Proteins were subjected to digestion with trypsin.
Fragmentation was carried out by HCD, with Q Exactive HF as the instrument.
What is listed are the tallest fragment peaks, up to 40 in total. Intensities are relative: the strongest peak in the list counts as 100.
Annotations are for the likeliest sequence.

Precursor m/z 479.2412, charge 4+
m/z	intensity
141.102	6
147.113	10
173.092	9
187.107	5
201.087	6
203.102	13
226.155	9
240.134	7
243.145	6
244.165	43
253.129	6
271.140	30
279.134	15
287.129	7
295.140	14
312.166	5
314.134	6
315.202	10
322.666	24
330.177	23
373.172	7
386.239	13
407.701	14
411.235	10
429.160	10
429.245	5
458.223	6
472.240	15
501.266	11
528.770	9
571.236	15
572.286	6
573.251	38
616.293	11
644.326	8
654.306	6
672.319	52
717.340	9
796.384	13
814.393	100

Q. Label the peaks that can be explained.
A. y1 at 147.113, y2 at 244.165, y3 at 315.202, y4 at 386.239, y5 at 501.266, y6 at 616.293, y7 at 717.340, y8 at 814.393, y8(2+) at 407.701, y9(2+) at 528.770, y10(2+) at 572.286, b2 at 201.087, b4 at 458.223, b5 at 573.251, b5(2+) at 287.129, b6 at 672.319, y2-18 at 226.155, y8-18 at 796.384, b6-18 at 654.306, a2 at 173.092, a6 at 644.326, internal VS at 187.107, internal AAP at 240.134, internal SK(+114.04)-18 at 312.166, internal PTD at 314.134, internal SK(+114.04) at 330.177, internal KED at 373.172, internal VSK(+114.04)-18 at 411.235, internal PTDD at 429.160, internal VSK(+114.04) at 429.245, internal KEDV at 472.240, internal PTDDAA at 571.236

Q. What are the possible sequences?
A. AEKEDVVSK(+114.04)PTDDAAPK 0.99

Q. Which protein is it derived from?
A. Large ribosomal subunit protein uL22 (rpl-17, Q9BL19), residues 153 to 169.

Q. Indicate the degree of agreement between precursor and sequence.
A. The computed m/z is 479.2417; the error is therefore -1.1 ppm.

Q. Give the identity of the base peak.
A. That's y8 at m/z 814.393, in other words the last 8 residues (PTDDAAPK), charge 1+.